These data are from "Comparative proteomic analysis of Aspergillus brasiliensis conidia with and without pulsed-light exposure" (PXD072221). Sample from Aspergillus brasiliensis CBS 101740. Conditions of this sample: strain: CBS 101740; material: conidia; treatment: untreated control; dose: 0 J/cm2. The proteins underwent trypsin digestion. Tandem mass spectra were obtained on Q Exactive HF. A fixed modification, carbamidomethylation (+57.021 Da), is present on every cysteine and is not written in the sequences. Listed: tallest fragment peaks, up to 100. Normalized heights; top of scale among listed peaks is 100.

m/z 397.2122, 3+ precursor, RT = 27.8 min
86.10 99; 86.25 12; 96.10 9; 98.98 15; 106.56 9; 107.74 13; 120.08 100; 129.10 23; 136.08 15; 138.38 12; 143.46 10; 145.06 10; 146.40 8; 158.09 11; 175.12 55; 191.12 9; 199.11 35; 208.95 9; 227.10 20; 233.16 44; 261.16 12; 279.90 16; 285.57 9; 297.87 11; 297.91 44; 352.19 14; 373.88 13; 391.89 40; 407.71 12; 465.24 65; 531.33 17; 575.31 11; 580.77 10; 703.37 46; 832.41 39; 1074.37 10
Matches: {"IFPEGDKLDR": "99%"}
Modified residues: none | Molecular formula: C53H84N14O17 | Precursor error: +0.7 ppm | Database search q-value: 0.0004 | Protein's organism: Aspergillus brasiliensis | Order not shown by the fragments: I1-F2, G5-D6, K7-D9
Peaks accounted for:
86.10: Imm-L/I
120.08: Imm-F
158.09: y(1)-NH3
175.12: y(1)
199.11: internal PE-CO
227.10: internal PE
233.16: a(2)
261.16: b(2)
352.19: y(6)²⁺
407.71: y(7)-H2O²⁺
465.24: y(8)²⁺
531.33: y(4)
703.37: y(6)
832.41: y(7)